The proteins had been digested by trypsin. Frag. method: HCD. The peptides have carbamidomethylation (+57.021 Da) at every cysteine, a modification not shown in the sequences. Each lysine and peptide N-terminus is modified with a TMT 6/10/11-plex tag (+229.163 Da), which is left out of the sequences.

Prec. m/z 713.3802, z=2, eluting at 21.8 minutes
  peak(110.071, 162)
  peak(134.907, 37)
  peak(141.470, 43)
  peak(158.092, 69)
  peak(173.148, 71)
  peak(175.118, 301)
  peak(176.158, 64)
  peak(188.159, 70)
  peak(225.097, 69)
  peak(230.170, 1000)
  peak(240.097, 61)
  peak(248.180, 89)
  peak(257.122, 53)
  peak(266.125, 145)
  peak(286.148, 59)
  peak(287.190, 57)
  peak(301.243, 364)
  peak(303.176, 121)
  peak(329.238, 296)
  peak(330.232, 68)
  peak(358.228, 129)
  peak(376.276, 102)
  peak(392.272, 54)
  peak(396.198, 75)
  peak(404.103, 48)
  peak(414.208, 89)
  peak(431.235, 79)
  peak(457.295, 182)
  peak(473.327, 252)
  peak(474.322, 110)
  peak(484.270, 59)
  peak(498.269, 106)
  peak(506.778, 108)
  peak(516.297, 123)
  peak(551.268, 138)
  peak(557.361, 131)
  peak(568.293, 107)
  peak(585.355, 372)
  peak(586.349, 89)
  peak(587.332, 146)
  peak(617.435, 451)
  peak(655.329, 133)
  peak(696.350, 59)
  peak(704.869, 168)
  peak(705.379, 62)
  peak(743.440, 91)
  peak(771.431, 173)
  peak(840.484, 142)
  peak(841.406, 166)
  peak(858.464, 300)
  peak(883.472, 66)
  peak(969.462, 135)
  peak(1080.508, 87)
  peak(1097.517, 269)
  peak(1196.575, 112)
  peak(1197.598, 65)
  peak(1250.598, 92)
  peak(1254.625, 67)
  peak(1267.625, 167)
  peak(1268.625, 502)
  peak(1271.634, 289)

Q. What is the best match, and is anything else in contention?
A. VQQWSHQQR, confident, 99%

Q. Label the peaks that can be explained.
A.
| m/z | ion |
|---|---|
| 175.118 | y1 |
| 303.176 | y2 |
| 431.235 | y3 |
| 568.293 | y4 |
| 655.329 | y5 |
| 841.406 | y6 |
| 969.462 | y7 |
| 1097.517 | y8 |
| 329.238 | b1 |
| 457.295 | b2 |
| 585.355 | b3 |
| 771.431 | b4 |
| 858.464 | b5 |
| 498.269 | b6 2+ |
| 158.092 | y1-NH3 |
| 286.148 | y2-NH3 |
| 414.208 | y3-NH3 |
| 551.268 | y4-NH3 |
| 301.243 | a1 |
| 557.361 | a3 |
| 743.440 | a4 |
| 704.869 | precursor-NH3 2+ |
| 225.097 | int(SH) |
| 257.122 | int(QQ) |
| 266.125 | int(HQ) |
| 110.071 | imm H |
| 230.170 | intact tag |